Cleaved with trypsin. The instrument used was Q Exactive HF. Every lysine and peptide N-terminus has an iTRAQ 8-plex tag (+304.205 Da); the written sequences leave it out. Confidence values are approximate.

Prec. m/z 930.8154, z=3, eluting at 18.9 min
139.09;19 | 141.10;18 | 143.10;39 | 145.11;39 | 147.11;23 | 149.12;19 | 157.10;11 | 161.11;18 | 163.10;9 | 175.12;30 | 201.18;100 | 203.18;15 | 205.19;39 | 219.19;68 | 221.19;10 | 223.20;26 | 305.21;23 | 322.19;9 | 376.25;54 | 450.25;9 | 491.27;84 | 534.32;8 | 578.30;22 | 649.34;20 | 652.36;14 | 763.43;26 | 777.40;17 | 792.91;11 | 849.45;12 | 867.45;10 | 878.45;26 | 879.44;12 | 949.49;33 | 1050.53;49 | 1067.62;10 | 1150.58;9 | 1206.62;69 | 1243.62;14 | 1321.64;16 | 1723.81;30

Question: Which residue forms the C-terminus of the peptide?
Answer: Arginine, i.e. R.

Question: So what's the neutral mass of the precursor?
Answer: 2789.424 Da, which is the difference m/z − 1.00728 multiplied by 3.

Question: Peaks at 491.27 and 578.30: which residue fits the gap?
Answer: Delta = 87.03; match: serine (S) (residue mass 87.03).

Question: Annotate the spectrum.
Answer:
y1 +R 175.12
y2 +F 322.19
y3 +Q 450.25
y5 +AQ 649.34
y6 +Q 777.40
y7 +T 878.45
y8 +A 949.49
y9 +T 1050.53
y11 +GV 1206.62
y12 +D 1321.64
y16 1723.81
y19(2+) +SGK 1150.58
b1 +A 376.25
b2 +D 491.27
b3 +S 578.30
b5 +GK 1067.62
b5(2+) 534.32
b10(2+) 792.91
internal GV 157.10
tag ion 305.21

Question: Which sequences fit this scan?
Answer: ADSGKPSSMDGVTATQAQQFR (confidence 0.99)

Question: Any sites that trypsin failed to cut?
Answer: Count: 0.

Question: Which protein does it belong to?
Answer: Synaptic vesicle glycoprotein 2A (A0A3Q1ETM2), residues 108 to 128; it is shared, with other genes numbering 1.

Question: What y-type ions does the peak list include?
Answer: y1, y2, y3, y5, y6, y7, y8, y9, y11, y12, y16 and y19.

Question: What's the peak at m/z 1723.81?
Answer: The signal at m/z 1723.81 is annotated y16: the last 16 residues (PSSMDGVTATQAQQFR), charge 1+.